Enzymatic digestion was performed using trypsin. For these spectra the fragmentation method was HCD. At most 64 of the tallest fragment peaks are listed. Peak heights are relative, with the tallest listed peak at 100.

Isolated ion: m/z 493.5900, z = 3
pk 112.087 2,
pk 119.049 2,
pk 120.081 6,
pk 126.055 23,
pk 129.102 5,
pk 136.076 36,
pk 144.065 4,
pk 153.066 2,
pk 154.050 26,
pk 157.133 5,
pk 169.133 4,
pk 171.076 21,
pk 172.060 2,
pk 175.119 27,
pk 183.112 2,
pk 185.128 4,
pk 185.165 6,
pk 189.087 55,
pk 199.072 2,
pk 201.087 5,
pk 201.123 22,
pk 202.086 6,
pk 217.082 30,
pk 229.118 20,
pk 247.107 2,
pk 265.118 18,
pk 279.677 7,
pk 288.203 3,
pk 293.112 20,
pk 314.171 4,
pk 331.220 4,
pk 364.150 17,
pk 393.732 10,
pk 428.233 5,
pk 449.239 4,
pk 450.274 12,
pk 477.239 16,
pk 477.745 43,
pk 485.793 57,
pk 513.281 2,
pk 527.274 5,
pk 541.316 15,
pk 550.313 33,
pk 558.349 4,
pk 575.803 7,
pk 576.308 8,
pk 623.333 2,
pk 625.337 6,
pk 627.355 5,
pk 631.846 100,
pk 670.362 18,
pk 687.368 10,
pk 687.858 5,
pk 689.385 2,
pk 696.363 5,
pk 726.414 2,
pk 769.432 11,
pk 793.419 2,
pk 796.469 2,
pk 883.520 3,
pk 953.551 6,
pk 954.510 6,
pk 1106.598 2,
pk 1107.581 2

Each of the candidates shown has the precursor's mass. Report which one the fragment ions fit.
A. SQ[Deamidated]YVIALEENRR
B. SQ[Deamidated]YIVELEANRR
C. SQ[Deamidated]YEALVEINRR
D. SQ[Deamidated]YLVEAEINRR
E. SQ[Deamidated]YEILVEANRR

C
Ion types: b and y; matched: 6 for A, 6 for B, 11 for C, 8 for D and 7 for E.

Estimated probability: 99%
Assigned peaks:
immonium R-NH3	112.087
immonium Y	136.076
int. AL-CO	157.133
y1	175.119
int. AL	185.128
a2	189.087
b2-H2O	199.072
int. EA	201.087
int. VE-CO	201.123
b2	217.082
int. VE	229.118
int. Q[Deamidated]Y-CO	265.118
y4^2	279.677
int. Q[Deamidated]Y	293.112
int. EAL	314.171
y2	331.220
int. YEA	364.150
y6^2	393.732
y3-NH3	428.233
y7^2	450.274
y8^2	485.793
int. EINR	513.281
y4-NH3	541.316
y9^2	550.313
y4	558.349
y10-NH3^2	623.333
y10^2	631.846
y5-NH3	670.362
y11-H2O^2	687.368
y11-NH3^2	687.858
y11^2	696.363
y6-NH3	769.432
y8-NH3	953.551